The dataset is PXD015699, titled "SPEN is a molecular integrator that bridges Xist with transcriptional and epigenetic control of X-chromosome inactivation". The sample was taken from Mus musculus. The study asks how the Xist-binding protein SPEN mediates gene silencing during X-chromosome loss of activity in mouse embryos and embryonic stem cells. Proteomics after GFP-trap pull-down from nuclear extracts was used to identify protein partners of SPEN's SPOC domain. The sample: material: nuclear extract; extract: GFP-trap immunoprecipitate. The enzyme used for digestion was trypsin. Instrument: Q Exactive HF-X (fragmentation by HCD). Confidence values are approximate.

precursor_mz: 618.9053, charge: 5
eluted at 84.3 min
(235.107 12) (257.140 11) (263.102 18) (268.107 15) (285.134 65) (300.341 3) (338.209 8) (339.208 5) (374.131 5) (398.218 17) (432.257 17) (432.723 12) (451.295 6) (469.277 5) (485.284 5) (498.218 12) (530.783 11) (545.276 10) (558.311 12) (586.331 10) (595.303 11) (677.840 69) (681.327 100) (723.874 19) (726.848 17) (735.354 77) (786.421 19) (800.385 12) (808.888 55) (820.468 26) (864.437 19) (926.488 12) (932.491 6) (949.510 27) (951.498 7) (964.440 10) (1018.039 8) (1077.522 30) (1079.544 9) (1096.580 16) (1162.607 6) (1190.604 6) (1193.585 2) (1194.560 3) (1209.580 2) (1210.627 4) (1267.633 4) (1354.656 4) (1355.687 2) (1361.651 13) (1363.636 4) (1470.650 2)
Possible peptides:
  FHLDLTHPVEDGIFDSGNFEQFLREK (prob. 99%)
PTMs: none | Formula: C141H204N36O43 | Theoretical neutral mass: 3089.4883 Da | Mass error: +0.6 ppm | Bonds covered: 15 of 25 | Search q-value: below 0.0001 | Neutral mass: 3089.490 Da
Peak annotations: 432.257: y(3), 820.468: y(6), 949.510: y(7), 1096.580: y(8), 1210.627: y(9), 1267.633: y(10), 677.840: y(11)++, 735.354: y(12)++, 808.888: y(13)++, 285.134: b(2), 398.218: b(3), 864.437: b(7), 432.723: b(7)++, 530.783: b(9)++, 595.303: b(10)++, 1361.651: b(12), 681.327: b(12)++, 932.491: y(7)-NH3, 1079.544: y(8)-NH3, 1193.585: y(9)-NH3, 726.848: y(12)-NH3++, 257.140: a(2), 235.107: FD-CO internal, 263.102: FD internal, 374.131: DSGN internal, 498.218: PVEDG internal